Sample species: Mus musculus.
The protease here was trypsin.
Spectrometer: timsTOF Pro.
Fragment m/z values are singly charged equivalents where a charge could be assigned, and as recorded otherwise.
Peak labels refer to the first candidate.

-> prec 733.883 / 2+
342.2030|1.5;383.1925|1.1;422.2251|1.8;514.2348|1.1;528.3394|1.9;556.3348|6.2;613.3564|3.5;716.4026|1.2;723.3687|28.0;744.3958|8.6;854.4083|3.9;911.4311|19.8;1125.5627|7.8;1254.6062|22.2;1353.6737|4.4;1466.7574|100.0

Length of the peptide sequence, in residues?
Length: 13 residues.

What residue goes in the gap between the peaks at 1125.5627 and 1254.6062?
The residue mass of glutamate (E) is 129.0426, which matches the gap of 129.0435.

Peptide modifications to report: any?
Yes. Modification entry: hydroxyisobutyrylation on K4.

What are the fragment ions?
y4 422.2251
y7 +PGF 723.3687
y8 +M 854.4083
y9 +G 911.4311
y10 +K(+86.04) 1125.5627
y11 +E 1254.6062
y12 +V 1353.6737
b3 +IVE 342.2030
b4 +K(+86.04) 556.3348
b5 +G 613.3564
b6 +M 744.3958
a4 528.3394
a6 716.4026
p 1466.7574

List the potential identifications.
1) IVEK(+86.04)GMPGFSTSK (prob. 0.90)